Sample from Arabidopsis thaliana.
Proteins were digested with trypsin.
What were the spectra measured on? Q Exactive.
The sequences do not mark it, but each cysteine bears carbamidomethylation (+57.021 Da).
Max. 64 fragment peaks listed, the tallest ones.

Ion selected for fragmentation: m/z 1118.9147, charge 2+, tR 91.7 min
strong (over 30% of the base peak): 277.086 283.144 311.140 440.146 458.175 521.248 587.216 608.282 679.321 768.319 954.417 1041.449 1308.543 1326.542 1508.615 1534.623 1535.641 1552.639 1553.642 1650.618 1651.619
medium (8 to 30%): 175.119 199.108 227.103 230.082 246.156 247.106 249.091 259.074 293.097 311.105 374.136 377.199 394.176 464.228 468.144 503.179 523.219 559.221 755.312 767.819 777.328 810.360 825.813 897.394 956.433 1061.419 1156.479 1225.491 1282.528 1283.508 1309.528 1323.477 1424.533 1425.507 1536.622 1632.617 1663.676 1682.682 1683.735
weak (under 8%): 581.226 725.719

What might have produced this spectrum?
FYM(ox)EPETS(ph)DSGSMASGSMAR (confident, 98%)

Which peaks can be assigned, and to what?
175.119 y1 | 199.108 int. EP-CO | 227.103 int. EP | 246.156 y2 | 249.091 int. M(ox)E-CO | 259.074 int. M(ox)E-H2O | 277.086 int. M(ox)E | 283.144 a2 | 311.105 int. YM(ox) | 311.140 b2 | 374.136 int. M(ox)EP | 377.199 y3 | 394.176 b3-CH4SO | 440.146 int. YM(ox)E | 458.175 b3 | 464.228 y4 | 503.179 int. M(ox)EPE | 521.248 y5 | 523.219 b4-CH4SO | 559.221 a4 | 587.216 b4 | 608.282 y6 | 679.321 y7 | 810.360 y8 | 825.813 y16(2+) | 897.394 y9 | 954.417 y10 | 1041.449 y11 | 1156.479 y12 | 1225.491 y13-H3PO4 | 1323.477 y13 | 1326.542 y14-H3PO4 | 1424.533 y14 | 1552.639 y16-H3PO4 | 1553.642 y16-H3PO4+i | 1632.617 y16-H2O | 1650.618 y16 | 1651.619 y16+i

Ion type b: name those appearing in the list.
b2, b3 and b4.

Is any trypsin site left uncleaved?
Zero.

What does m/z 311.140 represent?
For m/z 311.140, the assignment is b2: the first 2 residues (FY), charge 1+.

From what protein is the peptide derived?
Protein argonaute 1 (AGO1, O04379), residues 994 to 1013; the same sequence is also encoded elsewhere (other genes: 2).